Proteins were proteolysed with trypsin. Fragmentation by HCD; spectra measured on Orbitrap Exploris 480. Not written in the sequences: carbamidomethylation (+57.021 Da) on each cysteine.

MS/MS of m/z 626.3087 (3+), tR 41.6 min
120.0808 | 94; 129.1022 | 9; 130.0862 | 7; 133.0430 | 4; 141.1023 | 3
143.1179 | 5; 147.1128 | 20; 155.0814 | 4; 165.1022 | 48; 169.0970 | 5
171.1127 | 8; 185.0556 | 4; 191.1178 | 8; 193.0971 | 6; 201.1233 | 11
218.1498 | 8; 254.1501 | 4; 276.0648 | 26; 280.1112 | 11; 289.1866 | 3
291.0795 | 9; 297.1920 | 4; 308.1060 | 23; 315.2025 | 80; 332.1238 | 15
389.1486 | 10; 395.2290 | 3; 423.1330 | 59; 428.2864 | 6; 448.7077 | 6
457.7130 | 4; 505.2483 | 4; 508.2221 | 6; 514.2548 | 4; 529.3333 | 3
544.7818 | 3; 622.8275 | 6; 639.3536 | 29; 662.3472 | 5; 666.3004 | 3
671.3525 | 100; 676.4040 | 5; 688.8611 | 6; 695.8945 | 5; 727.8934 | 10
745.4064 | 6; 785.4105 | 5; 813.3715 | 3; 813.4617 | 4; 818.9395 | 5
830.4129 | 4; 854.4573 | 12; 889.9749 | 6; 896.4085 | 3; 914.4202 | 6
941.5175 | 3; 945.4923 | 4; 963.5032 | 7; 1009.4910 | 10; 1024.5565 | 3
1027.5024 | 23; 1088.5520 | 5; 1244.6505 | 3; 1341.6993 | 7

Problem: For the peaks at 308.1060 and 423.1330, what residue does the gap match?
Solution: Observed difference: 115.0270. Matching residue: aspartate (D). Residue mass: 115.0269.

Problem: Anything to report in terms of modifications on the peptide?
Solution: Yes. What should be reported: oxidation on M8.

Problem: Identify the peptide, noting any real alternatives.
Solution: FCDLPGVM(ox)QHFTIPAK - 99%

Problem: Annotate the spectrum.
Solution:
mz,ion
120.0808,imm F
129.1022,y1-H2O
130.0862,y1-NH3
133.0430,imm C(cam)
141.1023,int PA-CO
147.1128,y1
155.0814,int PG
169.0970,int PA
201.1233,y2-NH3
218.1498,y2
254.1501,int PGV
276.0648,int CD
280.1112,a2
297.1920,y3-H2O
308.1060,b2
315.2025,y3
389.1486,int CDL
423.1330,b3
428.2864,y4
529.3333,y5
544.7818,y9^2+
622.8275,y11^2+
639.3536,y12-CH4SO^2+
662.3472,y12-H2O^2+
666.3004,int PGVM(ox)QH
671.3525,y12^2+
676.4040,y6
695.8945,y13-CH4SO^2+
727.8934,y13^2+
785.4105,y14^2+
813.4617,y7
941.5175,y8
1024.5565,y9-CH4SO
1088.5520,y9
1244.6505,y11
1341.6993,y12

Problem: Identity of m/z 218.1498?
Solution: That's y2 at m/z 218.1498, in other words the last 2 residues (AK), charge 1+.

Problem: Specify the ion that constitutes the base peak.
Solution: The peak at m/z 671.3525 is assigned to y12^2+, which represents the last 12 residues (PGVMQHFTIPAK), charge 2+.

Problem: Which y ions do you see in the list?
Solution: y1, y2, y3, y4, y5, y6, y7, y8, y9, y11, y12, y13 and y14.

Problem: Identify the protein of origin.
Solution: Glutamine synthetase (glnA, D6AXW4, Streptomyces albidoflavus), residues 24 to 39.